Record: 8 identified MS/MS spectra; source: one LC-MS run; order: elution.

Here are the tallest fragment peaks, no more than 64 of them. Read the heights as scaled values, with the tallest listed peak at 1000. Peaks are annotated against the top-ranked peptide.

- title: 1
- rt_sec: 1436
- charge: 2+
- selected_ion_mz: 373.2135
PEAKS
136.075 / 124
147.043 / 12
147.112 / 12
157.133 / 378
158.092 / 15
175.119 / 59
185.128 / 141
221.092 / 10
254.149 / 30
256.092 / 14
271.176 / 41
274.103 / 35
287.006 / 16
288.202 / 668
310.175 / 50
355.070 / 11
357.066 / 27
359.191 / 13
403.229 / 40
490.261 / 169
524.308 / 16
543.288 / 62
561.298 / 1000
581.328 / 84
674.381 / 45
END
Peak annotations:
- 175.119: y1 +R
- 288.202: y2 +L
- 403.229: y3 +D
- 490.261: y4 +S
- 561.298: y5 +A
- 674.381: y6 +L
- 185.128: b2 +AL
- 158.092: y1-NH3
- 271.176: y2-NH3
- 543.288: y5-H2O
- 157.133: a2
- 256.092: internal ASD-H2O
- 274.103: internal ASD
Possible identities:
* ALASDLR: 99%
Backbone bonds with an ion: 6 of 6; Source protein: Fructose-bisphosphate aldolase class 1 (fda, P67472); Organism: Staphylococcus aureus; Measured neutral mass: 744.412 Da

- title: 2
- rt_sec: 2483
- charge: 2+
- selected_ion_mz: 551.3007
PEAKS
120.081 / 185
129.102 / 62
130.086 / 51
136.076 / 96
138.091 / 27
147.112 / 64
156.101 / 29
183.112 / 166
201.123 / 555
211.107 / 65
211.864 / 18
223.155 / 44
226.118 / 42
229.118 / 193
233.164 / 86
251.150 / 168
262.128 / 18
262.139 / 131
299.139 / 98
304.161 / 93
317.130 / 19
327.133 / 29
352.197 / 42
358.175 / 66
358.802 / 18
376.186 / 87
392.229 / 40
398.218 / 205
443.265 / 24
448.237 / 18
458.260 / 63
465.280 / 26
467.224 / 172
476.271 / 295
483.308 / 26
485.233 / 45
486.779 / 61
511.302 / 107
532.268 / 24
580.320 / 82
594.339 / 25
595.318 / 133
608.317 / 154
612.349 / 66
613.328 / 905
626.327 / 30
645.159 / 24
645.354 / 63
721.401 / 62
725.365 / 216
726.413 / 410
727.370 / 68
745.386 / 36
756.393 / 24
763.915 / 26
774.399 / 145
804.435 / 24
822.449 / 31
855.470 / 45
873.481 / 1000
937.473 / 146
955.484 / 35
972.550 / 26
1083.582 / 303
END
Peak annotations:
- 147.112: y1 +K
- 262.139: y2 +D
- 476.271: y4 +LT
- 613.328: y5 +H
- 726.413: y6 +I
- 873.481: y7 +F
- 972.550: y8 +V
- 486.779: y8²⁺
- 229.118: b2 +EV
- 376.186: b3 +F
- 626.327: b5 +IH
- 955.484: b8 +LTD
- 129.102: y1-H2O
- 130.086: y1-NH3
- 458.260: y4-H2O
- 595.318: y5-H2O
- 855.470: y7-H2O
- 211.107: b2-H2O
- 358.175: b3-H2O
- 608.317: b5-H2O
- 721.401: b6-H2O
- 822.449: b7-H2O
- 937.473: b8-H2O
- 201.123: a2
- 223.155: internal IH-CO
- 251.150: internal IH
- 352.197: internal HLT
- 398.218: internal FIH
- 465.280: internal IHLT
- 467.224: internal HLTD
- 511.302: internal FIHL
- 120.081: immonium F
Possible identities:
* EVFIHLTDK: 99%
Backbone bonds with an ion: 7 of 8; Source protein: HTH-type transcriptional regulator MgrA (mgrA, P0C1S0); Organism: Staphylococcus aureus; Measured neutral mass: 1100.587 Da

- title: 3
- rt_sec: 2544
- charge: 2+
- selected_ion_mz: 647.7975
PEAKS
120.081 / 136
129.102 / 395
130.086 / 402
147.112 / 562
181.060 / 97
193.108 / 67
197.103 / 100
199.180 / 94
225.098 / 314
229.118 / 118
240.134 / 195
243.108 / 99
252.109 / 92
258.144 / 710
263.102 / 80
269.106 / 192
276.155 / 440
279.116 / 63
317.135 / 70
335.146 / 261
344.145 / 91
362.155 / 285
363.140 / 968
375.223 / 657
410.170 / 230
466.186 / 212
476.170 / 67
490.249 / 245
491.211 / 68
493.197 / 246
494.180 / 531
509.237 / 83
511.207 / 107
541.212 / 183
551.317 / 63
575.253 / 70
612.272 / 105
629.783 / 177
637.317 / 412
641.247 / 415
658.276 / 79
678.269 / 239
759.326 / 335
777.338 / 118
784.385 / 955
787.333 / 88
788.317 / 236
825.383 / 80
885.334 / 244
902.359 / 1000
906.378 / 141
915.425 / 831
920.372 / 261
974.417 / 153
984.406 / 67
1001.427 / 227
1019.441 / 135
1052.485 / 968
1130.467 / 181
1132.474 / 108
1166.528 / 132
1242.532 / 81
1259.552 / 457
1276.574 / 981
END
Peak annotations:
- 147.112: y1 +K
- 276.155: y2 +E
- 375.223: y3 +V
- 490.249: y4 +D
- 637.317: y5 +F
- 784.385: y6 +F
- 915.425: y7 +M
- 1052.485: y8 +H
- 1166.528: y9 +N
- 243.108: b2 +QN
- 511.207: b4 +HM
- 658.276: b5 +F
- 920.372: b7 +FD
- 1019.441: b8 +V
- 129.102: y1-H2O
- 130.086: y1-NH3
- 258.144: y2-H2O
- 575.253: y9-NH3²⁺
- 225.098: b2-H2O
- 362.155: b3-H2O
- 363.140: b3-NH3
- 493.197: b4-H2O
- 494.180: b4-NH3
- 641.247: b5-NH3
- 787.333: b6-H2O
- 788.317: b6-NH3
- 902.359: b7-H2O
- 1001.427: b8-H2O
- 1130.467: b9-H2O
- 229.118: internal VE
- 252.109: internal NH
- 263.102: internal FD
- 269.106: internal HM
- 279.116: internal MF
- 344.145: internal DVE
- 410.170: internal FFD
- 491.211: internal FDVE
- 509.237: internal FFDV
- 541.212: internal MFFD
- 120.081: immonium F
Possible identities:
* QNHMFFDVEK: 99%
Backbone bonds with an ion: 9 of 9; Source protein: Aconitate hydratase A (acnA, P63433); Organism: Staphylococcus aureus; Measured neutral mass: 1293.580 Da

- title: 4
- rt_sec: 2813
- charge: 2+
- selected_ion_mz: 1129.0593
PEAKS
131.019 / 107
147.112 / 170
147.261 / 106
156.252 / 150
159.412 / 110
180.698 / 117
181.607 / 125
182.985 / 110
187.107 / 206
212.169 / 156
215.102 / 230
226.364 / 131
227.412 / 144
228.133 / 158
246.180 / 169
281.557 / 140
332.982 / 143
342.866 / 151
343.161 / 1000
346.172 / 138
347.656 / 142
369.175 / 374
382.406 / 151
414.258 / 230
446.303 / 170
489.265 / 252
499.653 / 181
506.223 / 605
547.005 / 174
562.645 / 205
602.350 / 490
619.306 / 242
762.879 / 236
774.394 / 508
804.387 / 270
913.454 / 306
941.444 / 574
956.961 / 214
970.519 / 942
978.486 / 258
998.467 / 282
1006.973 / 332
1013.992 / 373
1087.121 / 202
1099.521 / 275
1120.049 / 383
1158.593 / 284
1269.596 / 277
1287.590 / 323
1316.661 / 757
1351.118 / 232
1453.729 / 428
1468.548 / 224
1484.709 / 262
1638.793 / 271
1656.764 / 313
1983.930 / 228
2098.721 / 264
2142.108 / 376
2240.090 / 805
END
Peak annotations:
- 147.112: y1 +K
- 246.180: y2 +V
- 489.265: y4 +NE
- 602.350: y5 +L
- 774.394: y7 +GD
- 970.519: y9 +PV
- 1158.593: y11 +ST
- 1316.661: y13 +GT
- 1453.729: y14 +H
- 762.879: y15²⁺ +A
- 1638.793: y16 +N
- 215.102: b2 +DV
- 343.161: b3 +Q
- 506.223: b4 +Y
- 619.306: b5 +L
- 804.387: b7 +NA
- 941.444: b8 +H
- 998.467: b9 +G
- 1099.521: b10 +T
- 1287.590: b12 +ST
- 1269.596: b12-H2O
- 187.107: a2
- 913.454: a8
- 1120.049: precursor-H2O²⁺
- 228.133: internal VQ
- 369.175: internal PVGD
Possible identities:
* DVQYLNAHGTSTPVGDLNEVK: 99%
Backbone bonds with an ion: 15 of 20; Measured neutral mass: 2256.104 Da

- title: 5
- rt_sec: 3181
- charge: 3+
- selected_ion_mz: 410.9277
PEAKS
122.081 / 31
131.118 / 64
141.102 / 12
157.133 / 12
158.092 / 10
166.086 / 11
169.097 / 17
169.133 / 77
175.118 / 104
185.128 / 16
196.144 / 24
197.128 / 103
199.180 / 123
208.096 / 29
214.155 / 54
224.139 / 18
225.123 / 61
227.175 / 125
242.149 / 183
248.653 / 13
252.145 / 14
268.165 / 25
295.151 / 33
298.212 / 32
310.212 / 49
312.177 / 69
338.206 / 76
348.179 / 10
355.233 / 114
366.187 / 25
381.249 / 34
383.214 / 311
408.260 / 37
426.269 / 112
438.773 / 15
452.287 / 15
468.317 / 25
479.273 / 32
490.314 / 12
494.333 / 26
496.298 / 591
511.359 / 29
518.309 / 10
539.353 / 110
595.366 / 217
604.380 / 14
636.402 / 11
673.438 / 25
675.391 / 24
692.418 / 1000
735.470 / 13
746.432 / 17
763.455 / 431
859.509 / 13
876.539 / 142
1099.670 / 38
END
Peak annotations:
- 175.118: y1 +R
- 312.177: y2 +H
- 383.214: y3 +A
- 496.298: y4 +I
- 248.653: y4²⁺
- 595.366: y5 +V
- 692.418: y6 +P
- 763.455: y7 +A
- 876.539: y8 +L
- 438.773: y8²⁺
- 242.149: b2 +IQ
- 355.233: b3 +L
- 468.317: b4 +L
- 539.353: b5 +A
- 636.402: b6 +P
- 735.470: b7 +V
- 158.092: y1-NH3
- 295.151: y2-NH3
- 366.187: y3-NH3
- 479.273: y4-NH3
- 675.391: y6-NH3
- 746.432: y7-NH3
- 859.509: y8-NH3
- 224.139: b2-H2O
- 225.123: b2-NH3
- 338.206: b3-NH3
- 214.155: a2
- 511.359: a5
- 141.102: internal AP-CO
- 157.133: internal LA-CO
- 169.097: internal AP
- 169.133: internal PV-CO
- 185.128: internal LA
- 197.128: internal PV
- 199.180: internal LL-CO
- 227.175: internal LL
- 268.165: internal APV
- 298.212: internal LLA
- 310.212: internal PVI
- 381.249: internal LAPV
- 426.269: internal QLLA
- 518.309: internal PVIAH
Possible identities:
* IQLLAPVIAHR: 99%
Backbone bonds with an ion: 9 of 10; Source protein: UvrABC system protein A (uvrA, P63382); Organism: Staphylococcus aureus; Measured neutral mass: 1229.761 Da

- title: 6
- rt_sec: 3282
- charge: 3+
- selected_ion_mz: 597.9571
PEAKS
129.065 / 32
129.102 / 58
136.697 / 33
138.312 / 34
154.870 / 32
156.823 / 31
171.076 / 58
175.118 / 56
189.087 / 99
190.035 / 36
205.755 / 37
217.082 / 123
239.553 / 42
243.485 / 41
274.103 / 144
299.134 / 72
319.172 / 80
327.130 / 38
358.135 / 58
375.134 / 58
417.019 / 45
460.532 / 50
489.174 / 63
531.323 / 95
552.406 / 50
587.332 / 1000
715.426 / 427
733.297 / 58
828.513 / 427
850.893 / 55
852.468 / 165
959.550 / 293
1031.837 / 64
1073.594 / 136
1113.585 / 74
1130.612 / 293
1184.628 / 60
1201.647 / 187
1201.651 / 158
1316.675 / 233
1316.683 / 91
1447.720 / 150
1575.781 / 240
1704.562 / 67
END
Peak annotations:
- 175.118: y1 +R
- 587.332: y5
- 715.426: y6 +K
- 828.513: y7 +L
- 959.550: y8 +M
- 1073.594: y9 +N
- 1130.612: y10 +G
- 1201.651: y11 +A
- 1316.683: y12 +D
- 1447.720: y13 +M
- 1575.781: y15 +GA
- 217.082: b2 +TD
- 274.103: b3 +G
- 1113.585: y10-NH3
- 1184.628: y11-NH3
- 327.130: b4-H2O
- 189.087: a2
- 129.065: internal GA
- 358.135: internal DAGN
- 375.134: internal DGAM
Possible identities:
* TDGAMDAGNMLKPMLAR: 99%
Backbone bonds with an ion: 12 of 16; Source protein: Chaperone protein ClpB (clpB, Q99VB5); Organism: Staphylococcus aureus; Measured neutral mass: 1790.849 Da

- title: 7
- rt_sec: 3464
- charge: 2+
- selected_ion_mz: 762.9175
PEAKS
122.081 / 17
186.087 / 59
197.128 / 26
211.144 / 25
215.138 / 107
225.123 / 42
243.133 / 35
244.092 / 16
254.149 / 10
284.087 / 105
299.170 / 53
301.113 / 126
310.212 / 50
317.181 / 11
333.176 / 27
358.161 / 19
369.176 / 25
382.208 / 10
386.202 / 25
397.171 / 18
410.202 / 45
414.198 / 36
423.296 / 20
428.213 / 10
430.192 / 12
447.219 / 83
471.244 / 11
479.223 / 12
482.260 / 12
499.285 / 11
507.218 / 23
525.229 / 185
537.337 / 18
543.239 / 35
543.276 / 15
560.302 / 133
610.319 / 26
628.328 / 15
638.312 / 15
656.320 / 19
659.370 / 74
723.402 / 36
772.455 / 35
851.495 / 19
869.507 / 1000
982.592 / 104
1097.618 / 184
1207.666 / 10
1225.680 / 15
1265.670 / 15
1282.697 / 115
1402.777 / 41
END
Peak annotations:
- 333.176: y3 +GEK
- 447.219: y4 +N
- 560.302: y5 +I
- 659.370: y6 +V
- 772.455: y7 +L
- 869.507: y8 +P
- 982.592: y9 +I
- 1097.618: y10 +D
- 1225.680: y11 +Q
- 1282.697: y12 +G
- 243.133: b2 +EL
- 428.213: b4 +GQ
- 543.239: b5 +D
- 656.320: b6 +I
- 430.192: y4-NH3
- 543.276: y5-NH3
- 851.495: y8-H2O
- 1207.666: y11-H2O
- 1265.670: y12-NH3
- 225.123: b2-H2O
- 410.202: b4-H2O
- 525.229: b5-H2O
- 638.312: b6-H2O
- 215.138: a2
- 628.328: a6
- 186.087: internal GQ
- 211.144: internal IP
- 244.092: internal QD
- 299.170: internal LGQ
- 301.113: internal GQD
- 310.212: internal PLV
- 414.198: internal LGQD
- 423.296: internal IPLV
- 537.337: internal PLVIN
Possible identities:
* ELGQDIPLVINGEK: 99%
Backbone bonds with an ion: 10 of 13; Source protein: 1-pyrroline-5-carboxylate dehydrogenase (rocA, P63939); Organism: Staphylococcus aureus; Measured neutral mass: 1523.820 Da

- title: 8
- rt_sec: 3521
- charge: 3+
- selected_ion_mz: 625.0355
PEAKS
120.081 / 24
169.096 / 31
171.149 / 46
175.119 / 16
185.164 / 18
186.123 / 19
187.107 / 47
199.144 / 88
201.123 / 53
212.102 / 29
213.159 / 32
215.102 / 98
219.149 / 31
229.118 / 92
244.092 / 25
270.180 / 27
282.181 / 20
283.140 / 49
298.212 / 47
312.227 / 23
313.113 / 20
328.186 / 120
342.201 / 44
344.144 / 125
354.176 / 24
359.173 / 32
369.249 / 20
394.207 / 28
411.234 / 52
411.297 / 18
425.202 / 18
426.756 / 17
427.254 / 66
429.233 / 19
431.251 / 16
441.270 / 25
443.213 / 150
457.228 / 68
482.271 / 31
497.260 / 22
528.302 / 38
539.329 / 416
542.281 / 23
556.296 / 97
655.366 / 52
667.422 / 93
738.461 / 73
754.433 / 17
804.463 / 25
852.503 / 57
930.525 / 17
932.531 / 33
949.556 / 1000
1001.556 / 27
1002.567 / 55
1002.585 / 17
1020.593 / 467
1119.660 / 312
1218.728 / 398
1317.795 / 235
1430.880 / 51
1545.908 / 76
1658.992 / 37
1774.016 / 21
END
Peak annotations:
- 175.119: y1 +R
- 539.329: y5
- 667.422: y6 +K
- 738.461: y7 +A
- 852.503: y8 +N
- 426.756: y8²⁺
- 949.556: y9 +P
- 1020.593: y10 +A
- 1119.660: y11 +V
- 1218.728: y12 +V
- 1317.795: y13 +V
- 1430.880: y14 +L
- 1545.908: y15 +D
- 1658.992: y16 +L
- 1774.016: y17 +D
- 215.102: b2 +VD
- 328.186: b3 +L
- 443.213: b4 +D
- 556.296: b5 +L
- 655.366: b6 +V
- 754.433: b7 +V
- 932.531: y9-NH3
- 425.202: b4-H2O
- 187.107: a2
- 528.302: a5
- 169.096: internal AP
- 171.149: internal VV-CO
- 185.164: internal LV-CO
- 199.144: internal VV
- 201.123: internal DL-CO
- 212.102: internal PN
- 213.159: internal LV
- 229.118: internal DL
- 270.180: internal VVA
- 283.140: internal APN
- 298.212: internal VVV
- 312.227: internal LVV
- 342.201: internal LDL
- 344.144: internal DLD
- 354.176: internal APNA
- 369.249: internal VVVA
- 411.234: internal PNAK
- 411.297: internal LVVV
- 427.254: internal DLVV
- 441.270: internal LDLV
- 457.228: internal DLDL
Possible identities:
* VDLDLVVVAPNAKPPVAR: 99%
Backbone bonds with an ion: 14 of 17; Source protein: Translation initiation factor IF-3 (infC, P65139); Organism: Staphylococcus aureus; Measured neutral mass: 1872.085 Da

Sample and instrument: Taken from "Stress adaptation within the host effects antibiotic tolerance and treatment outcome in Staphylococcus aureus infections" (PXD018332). Derived from Staphylococcus aureus. The sample: extract: insoluble protein fraction, trypsin digest. For digestion, trypsin was used. MS instrument: Q Exactive.